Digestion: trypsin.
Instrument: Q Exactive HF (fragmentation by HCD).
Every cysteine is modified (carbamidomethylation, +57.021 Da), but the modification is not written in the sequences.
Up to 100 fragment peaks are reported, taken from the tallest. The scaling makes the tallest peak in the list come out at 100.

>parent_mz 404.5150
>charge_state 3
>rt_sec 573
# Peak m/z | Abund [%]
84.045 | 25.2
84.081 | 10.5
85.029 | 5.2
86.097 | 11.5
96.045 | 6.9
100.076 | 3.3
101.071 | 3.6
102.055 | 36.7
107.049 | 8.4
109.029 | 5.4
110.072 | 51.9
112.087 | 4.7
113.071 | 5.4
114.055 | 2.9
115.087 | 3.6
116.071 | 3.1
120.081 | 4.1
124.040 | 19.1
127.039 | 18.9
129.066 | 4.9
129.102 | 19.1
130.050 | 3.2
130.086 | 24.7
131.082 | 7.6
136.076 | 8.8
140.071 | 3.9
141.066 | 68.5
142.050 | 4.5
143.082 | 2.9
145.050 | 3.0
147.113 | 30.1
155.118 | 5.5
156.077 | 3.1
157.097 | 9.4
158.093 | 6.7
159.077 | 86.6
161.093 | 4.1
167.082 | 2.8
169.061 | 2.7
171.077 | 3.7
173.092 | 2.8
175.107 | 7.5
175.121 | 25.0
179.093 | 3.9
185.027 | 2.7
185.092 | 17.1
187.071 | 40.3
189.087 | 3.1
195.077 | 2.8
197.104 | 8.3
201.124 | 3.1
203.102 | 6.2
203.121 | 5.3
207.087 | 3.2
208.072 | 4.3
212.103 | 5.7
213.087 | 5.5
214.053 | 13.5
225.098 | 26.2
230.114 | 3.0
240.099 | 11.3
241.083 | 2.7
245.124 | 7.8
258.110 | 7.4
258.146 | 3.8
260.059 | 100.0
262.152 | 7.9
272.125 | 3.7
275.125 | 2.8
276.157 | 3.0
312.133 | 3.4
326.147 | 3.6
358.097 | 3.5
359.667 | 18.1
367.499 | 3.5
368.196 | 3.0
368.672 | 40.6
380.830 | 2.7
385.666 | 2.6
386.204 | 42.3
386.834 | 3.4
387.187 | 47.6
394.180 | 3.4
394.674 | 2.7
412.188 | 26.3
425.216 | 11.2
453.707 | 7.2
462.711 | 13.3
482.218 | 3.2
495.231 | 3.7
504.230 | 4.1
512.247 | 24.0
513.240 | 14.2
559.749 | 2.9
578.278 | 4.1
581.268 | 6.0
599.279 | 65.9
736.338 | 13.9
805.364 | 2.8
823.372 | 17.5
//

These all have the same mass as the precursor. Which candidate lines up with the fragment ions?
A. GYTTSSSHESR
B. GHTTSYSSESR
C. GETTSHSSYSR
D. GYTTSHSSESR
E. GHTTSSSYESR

(C)
The matched b and y ions number 2 for A, 2 for B, 12 for C, 2 for D and 2 for E.

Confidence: high
Annotated peaks:
175.121	y1
262.152	y2
425.216	y3
512.247	y4
599.279	y5
736.338	y6
368.672	y6++
823.372	y7
412.188	y7++
462.711	y8++
513.240	y9++
187.071	b2
158.093	y1-NH3
245.124	y2-NH3
581.268	y5-H2O
359.667	y6-H2O++
805.364	y7-H2O
453.707	y8-H2O++
504.230	y9-H2O++
169.061	b2-H2O
159.077	a2
312.133	SHS internal
326.147	TSH internal
84.045	imm(E-H2O)
102.055	imm(E)
110.072	imm(H)
112.087	imm(R-NH3)
136.076	imm(Y)